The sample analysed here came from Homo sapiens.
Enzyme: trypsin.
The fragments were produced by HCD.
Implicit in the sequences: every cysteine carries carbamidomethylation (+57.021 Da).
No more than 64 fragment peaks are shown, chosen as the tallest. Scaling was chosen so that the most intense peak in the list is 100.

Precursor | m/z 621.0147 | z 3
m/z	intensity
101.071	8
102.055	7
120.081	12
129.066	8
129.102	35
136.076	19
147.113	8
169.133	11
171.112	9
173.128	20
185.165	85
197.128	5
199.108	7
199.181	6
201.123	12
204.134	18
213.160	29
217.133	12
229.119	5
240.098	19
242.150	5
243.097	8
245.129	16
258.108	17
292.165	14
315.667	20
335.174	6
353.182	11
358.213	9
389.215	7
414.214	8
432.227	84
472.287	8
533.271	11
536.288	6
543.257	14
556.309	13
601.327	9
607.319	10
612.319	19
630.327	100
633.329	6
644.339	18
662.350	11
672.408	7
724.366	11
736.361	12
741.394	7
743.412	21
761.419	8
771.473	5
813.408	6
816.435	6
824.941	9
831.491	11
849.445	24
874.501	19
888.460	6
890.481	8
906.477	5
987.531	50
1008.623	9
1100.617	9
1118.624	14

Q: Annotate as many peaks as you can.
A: 147.113 [y1 +K], 204.134 [y2 +G], 335.174 [y3 +M], 432.227 [y4 +P], 533.271 [y5 +T], 630.327 [y6 +P], 315.667 [y6++], 743.412 [y7 +L], 890.481 [y8 +F], 987.531 [y9 +P], 1100.617 [y10 +L], 824.941 [y14++], 213.160 [b2 +LV], 633.329 [b5 +EQY], 761.419 [b6 +K], 874.501 [b7 +L], 1118.624 [b9 +PF], 129.102 [y1-H2O], 414.214 [y4-H2O], 612.319 [y6-H2O], 816.435 [y14-NH3++], 849.445 [b15-NH3++], 185.165 [a2], 171.112 [int. PT-CO], 199.108 [int. PT], 201.123 [int. VE-CO], 217.133 [int. PF-CO], 229.119 [int. VE], 240.098 [int. EQ-H2O], 245.129 [int. PF], 258.108 [int. EQ], 292.165 [int. YK], 358.213 [int. LPF], 556.309 [int. PFLPT], 101.071 [immonium Q], 102.055 [immonium E], 120.081 [immonium F], 136.076 [immonium Y]

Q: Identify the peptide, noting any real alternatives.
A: LVEQYKLPFLPTPMGK - 99%

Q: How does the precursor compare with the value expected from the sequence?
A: The theoretical value, m/z 621.0146, yields a relative error of +0.2 ppm.

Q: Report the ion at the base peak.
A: For m/z 630.327, the assignment is y6: the last 6 residues (PTPMGK), charge 1+.

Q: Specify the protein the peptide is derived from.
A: 2-hydroxyacyl-CoA lyase 1 (HACL1, Q9UJ83), residues 236 to 251.

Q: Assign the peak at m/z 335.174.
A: The peak at m/z 335.174 is y3: the last 3 residues (MGK), charge 1+.